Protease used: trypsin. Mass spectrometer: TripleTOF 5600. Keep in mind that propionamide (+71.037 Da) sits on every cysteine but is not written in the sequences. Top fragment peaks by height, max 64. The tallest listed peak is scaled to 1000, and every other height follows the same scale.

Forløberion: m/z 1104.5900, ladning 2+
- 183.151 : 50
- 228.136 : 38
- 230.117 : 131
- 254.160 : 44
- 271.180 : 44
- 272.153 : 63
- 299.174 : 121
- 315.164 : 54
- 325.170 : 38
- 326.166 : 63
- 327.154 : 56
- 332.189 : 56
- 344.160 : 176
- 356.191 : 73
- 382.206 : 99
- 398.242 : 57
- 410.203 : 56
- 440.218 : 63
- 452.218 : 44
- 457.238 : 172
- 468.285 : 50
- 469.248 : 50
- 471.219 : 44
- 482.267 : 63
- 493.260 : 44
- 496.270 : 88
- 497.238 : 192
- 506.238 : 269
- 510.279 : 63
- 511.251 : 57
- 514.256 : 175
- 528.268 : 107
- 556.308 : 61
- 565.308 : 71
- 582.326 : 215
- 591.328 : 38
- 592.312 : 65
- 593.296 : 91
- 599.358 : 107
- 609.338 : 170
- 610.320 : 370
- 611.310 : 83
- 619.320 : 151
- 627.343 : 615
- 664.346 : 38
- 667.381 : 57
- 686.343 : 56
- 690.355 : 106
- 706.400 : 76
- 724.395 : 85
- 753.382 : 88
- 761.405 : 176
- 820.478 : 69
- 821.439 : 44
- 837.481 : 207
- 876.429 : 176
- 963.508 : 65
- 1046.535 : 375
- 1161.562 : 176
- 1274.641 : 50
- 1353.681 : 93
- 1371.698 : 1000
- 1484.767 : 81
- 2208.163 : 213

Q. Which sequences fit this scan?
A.
* AVTQNLPLPLDGIDAALCNAK: 0.99

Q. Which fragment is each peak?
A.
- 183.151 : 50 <unassigned>
- 228.136 : 38 <internal NL>
- 230.117 : 131 <unassigned>
- 254.160 : 44 <unassigned>
- 271.180 : 44 <unassigned>
- 272.153 : 63 <unassigned>
- 299.174 : 121 <unassigned>
- 315.164 : 54 <y3-17>
- 325.170 : 38 <unassigned>
- 326.166 : 63 <unassigned>
- 327.154 : 56 <unassigned>
- 332.189 : 56 <y3>
- 344.160 : 176 <unassigned>
- 356.191 : 73 <internal QNL>
- 382.206 : 99 <b4-18>
- 398.242 : 57 <unassigned>
- 410.203 : 56 <unassigned>
- 440.218 : 63 <unassigned>
- 452.218 : 44 <unassigned>
- 457.238 : 172 <internal TQNL>
- 468.285 : 50 <unassigned>
- 469.248 : 50 <unassigned>
- 471.219 : 44 <unassigned>
- 482.267 : 63 <unassigned>
- 493.260 : 44 <unassigned>
- 496.270 : 88 <unassigned>
- 497.238 : 192 <b5-17>
- 506.238 : 269 <y4>
- 510.279 : 63 <unassigned>
- 511.251 : 57 <unassigned>
- 514.256 : 175 <b5>
- 528.268 : 107 <unassigned>
- 556.308 : 61 <unassigned>
- 565.308 : 71 <unassigned>
- 582.326 : 215 <unassigned>
- 591.328 : 38 <unassigned>
- 592.312 : 65 <unassigned>
- 593.296 : 91 <unassigned>
- 599.358 : 107 <unassigned>
- 609.338 : 170 <b6-18>
- 610.320 : 370 <b6-17>
- 611.310 : 83 <unassigned>
- 619.320 : 151 <y5>
- 627.343 : 615 <b6>
- 664.346 : 38 <unassigned>
- 667.381 : 57 <unassigned>
- 686.343 : 56 <y13^2>
- 690.355 : 106 <y6>
- 706.400 : 76 <b7-18>
- 724.395 : 85 <b7>
- 753.382 : 88 <unassigned>
- 761.405 : 176 <y7>
- 820.478 : 69 <unassigned>
- 821.439 : 44 <unassigned>
- 837.481 : 207 <b8>
- 876.429 : 176 <y8>
- 963.508 : 65 <unassigned>
- 1046.535 : 375 <y10>
- 1161.562 : 176 <y11>
- 1274.641 : 50 <y12>
- 1353.681 : 93 <y13-18>
- 1371.698 : 1000 <y13>
- 1484.767 : 81 <y14>
- 2208.163 : 213 <parent>

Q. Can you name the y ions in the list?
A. y3, y4, y5, y6, y7, y8, y10, y11, y12, y13 and y14.

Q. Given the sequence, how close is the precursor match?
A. The calculated m/z comes out at 1104.5883, for an error of +1.6 ppm.

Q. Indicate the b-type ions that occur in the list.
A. b5, b6, b7 and b8.